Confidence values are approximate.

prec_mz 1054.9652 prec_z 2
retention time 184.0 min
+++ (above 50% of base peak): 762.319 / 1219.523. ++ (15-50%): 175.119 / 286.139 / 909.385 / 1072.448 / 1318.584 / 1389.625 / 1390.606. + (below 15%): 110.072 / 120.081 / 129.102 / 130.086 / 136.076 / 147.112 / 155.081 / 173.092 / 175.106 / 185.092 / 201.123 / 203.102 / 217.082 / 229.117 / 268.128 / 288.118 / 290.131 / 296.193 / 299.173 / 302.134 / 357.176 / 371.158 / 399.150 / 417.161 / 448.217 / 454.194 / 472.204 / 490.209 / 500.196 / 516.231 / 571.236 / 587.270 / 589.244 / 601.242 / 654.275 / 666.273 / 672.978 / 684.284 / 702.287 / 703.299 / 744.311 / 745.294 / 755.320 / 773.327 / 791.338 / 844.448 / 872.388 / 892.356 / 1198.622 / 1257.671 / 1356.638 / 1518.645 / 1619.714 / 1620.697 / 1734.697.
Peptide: TTTADTEAVFYFPGC[Carbamidomethyl]GSER
Reliability: high
Modifications: carbamidomethylation on C15; Molecular formula: C91H133N23O33S; Share of listed intensity explained: 71%; Observed mass: 2107.916 Da; Stretches of unproven order: T3-D5, T6-E7, P13-C15, G16-E18
Annotated peaks:
175.119	y1
448.217	y4
762.319	y7
909.385	y8
1072.448	y9
1219.523	y10
1318.584	y11
1389.625	y12
1619.714	y14
203.102	b2
490.209	b5
791.338	b8
744.311	y7-H2O
745.294	y7-NH3
892.356	y8-NH3
185.092	b2-H2O
286.139	b3-H2O
357.176	b4-H2O
472.204	b5-H2O
702.287	b7-H2O
773.327	b8-H2O
872.388	b9-H2O
175.106	a2
155.081	internal PG
173.092	internal TA
217.082	internal DT
288.118	internal TAD
302.134	internal TEA
417.161	internal ADTE
120.081	Imm-F
136.076	Imm-Y

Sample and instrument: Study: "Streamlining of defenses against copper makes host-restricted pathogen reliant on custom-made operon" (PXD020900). Species sampled: Bordetella bronchiseptica. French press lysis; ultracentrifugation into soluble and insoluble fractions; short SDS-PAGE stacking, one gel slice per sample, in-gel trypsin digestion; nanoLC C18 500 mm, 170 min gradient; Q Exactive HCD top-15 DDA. Conditions of this sample: material: cells; medium: Stainer-Scholte medium. Proteins were digested with trypsin. Instrument used: Q Exactive.